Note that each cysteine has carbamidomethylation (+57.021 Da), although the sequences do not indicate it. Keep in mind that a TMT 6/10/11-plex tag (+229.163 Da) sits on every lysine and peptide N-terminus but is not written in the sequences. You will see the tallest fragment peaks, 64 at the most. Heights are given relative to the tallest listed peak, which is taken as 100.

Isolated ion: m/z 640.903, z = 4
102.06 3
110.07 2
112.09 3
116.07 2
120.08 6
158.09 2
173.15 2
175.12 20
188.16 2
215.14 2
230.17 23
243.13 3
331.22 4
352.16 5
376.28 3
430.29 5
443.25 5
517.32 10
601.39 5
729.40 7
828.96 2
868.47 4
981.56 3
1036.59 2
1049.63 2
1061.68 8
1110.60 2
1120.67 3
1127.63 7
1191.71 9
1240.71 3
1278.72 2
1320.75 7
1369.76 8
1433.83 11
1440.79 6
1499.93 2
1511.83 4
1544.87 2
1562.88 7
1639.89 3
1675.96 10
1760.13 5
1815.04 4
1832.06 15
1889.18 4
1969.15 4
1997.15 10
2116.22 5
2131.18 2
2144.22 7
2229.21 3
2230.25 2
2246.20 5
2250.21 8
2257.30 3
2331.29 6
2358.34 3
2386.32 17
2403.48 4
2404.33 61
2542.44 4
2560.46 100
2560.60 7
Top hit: LKVFDLLKDEAPQK - 90%
Modified residues: only the fixed ones; Monoisotopic mass: 2559.5811 Da; Bond coverage: 5 of 13; Protein's organism: Homo sapiens; Measured neutral mass: 2559.583 Da
Fragment assignments:
102.06 3 imm(E)
110.07 2 ?
112.09 3 ?
116.07 2 ?
120.08 6 imm(F)
158.09 2 ?
173.15 2 ?
175.12 20 ?
188.16 2 ?
215.14 2 ?
230.17 23 whole tag
243.13 3 ?
331.22 4 ?
352.16 5 ?
376.28 3 y1
430.29 5 ?
443.25 5 ?
517.32 10 ?
601.39 5 y3
729.40 7 ?
828.96 2 ?
868.47 4 ?
981.56 3 ?
1036.59 2 ?
1049.63 2 ?
1061.68 8 b5
1110.60 2 ?
1120.67 3 ?
1127.63 7 ?
1191.71 9 ?
1240.71 3 ?
1278.72 2 ?
1320.75 7 ?
1369.76 8 ?
1433.83 11 ?
1440.79 6 ?
1499.93 2 y9
1511.83 4 ?
1544.87 2 ?
1562.88 7 ?
1639.89 3 ?
1675.96 10 ?
1760.13 5 b9
1815.04 4 ?
1832.06 15 ?
1889.18 4 b10
1969.15 4 ?
1997.15 10 ?
2116.22 5 ?
2131.18 2 ?
2144.22 7 ?
2229.21 3 ?
2230.25 2 ?
2246.20 5 ?
2250.21 8 ?
2257.30 3 ?
2331.29 6 ?
2358.34 3 ?
2386.32 17 ?
2403.48 4 ?
2404.33 61 ?
2542.44 4 ?
2560.46 100 ?
2560.60 7 p

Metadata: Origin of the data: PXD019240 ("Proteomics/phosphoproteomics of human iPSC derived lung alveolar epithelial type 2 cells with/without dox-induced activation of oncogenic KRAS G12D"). Source organism: Homo sapiens. Conditions of this sample: strain: iPSC line with NKX2-1 GFP and SFTPC tdTomato reporters; material: iPSC-derived alveolar epithelial type 2 cells; genotype: doxycycline-inducible KRAS G12D in AAVS1; extract: whole proteome; tmt mix: doxycycline vs vehicle. The digestion used trypsin. These spectra were measured on Q Exactive HF-X. The software merged each recognised isotope cluster into one peak at charge 1.